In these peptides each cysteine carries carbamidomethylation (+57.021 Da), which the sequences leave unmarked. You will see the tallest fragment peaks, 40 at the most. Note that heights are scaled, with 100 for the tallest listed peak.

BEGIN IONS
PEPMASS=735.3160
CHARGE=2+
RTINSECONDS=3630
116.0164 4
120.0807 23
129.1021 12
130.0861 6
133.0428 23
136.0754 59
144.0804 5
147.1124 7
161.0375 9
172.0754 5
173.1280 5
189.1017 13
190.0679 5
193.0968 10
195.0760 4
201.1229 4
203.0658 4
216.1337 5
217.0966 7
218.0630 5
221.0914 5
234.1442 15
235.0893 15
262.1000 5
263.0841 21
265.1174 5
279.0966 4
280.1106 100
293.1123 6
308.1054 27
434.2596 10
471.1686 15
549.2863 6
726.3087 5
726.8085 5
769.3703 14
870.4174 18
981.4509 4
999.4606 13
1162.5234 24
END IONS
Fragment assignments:
ion	m/z
a2	280.1106
Imm-Y	136.0754
b2	308.1054
y10	1162.5234
Imm-F	120.0807
a1	133.0428
y8	870.4174
y2	234.1442
b3	471.1686
y7	769.3703
y9	999.4606
y1-18	129.1021
internal GY-28	193.0968
y4	434.2596
y1	147.1124
internal YE	293.1123
y5	549.2863
y1-17	130.0861
internal YE-28	265.1174
p-18^2 M+1	726.8085
y2-18	216.1337
p-18^2	726.3087
internal GY	221.0914
internal SL-28	173.1280
internal SL	201.1229
internal YD	279.0966
internal DS	203.0658
y9-18	981.4509
Plausible peptides:
- CFYETGYDSLSK (prob. 99%)
PTMs: only the fixed ones; Molecular formula: C65H92N14O23S; Precursor mass error: -0.4 ppm; Explained intensity: 82%; Cleavages seen: 8 of 11; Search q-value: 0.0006

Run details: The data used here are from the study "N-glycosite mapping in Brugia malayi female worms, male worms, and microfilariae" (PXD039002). The sample material stems from Brugia malayi. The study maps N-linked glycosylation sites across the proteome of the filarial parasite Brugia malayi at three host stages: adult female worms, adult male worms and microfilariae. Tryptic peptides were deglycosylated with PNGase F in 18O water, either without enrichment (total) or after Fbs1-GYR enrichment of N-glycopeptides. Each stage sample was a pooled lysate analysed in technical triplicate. Worm lysis in SDS/DTT, FASP trypsin digestion, optional Fbs1-GYR N-glycopeptide enrichment, PNGase F deglycosylation in 18O water; nanoLC C18 (Aurora 25 cm) 180 min gradient, Q Exactive, top-10 stepped-energy HCD, technical triplicates. Sample details: material: microfilariae; time: microfilariae; treatment: PNGase F deglycosylation in 18O water; extract: total tryptic peptides (no enrichment). Proteins were cut into peptides with trypsin. The fragmentation method was HCD, and the measurements were made on Q Exactive.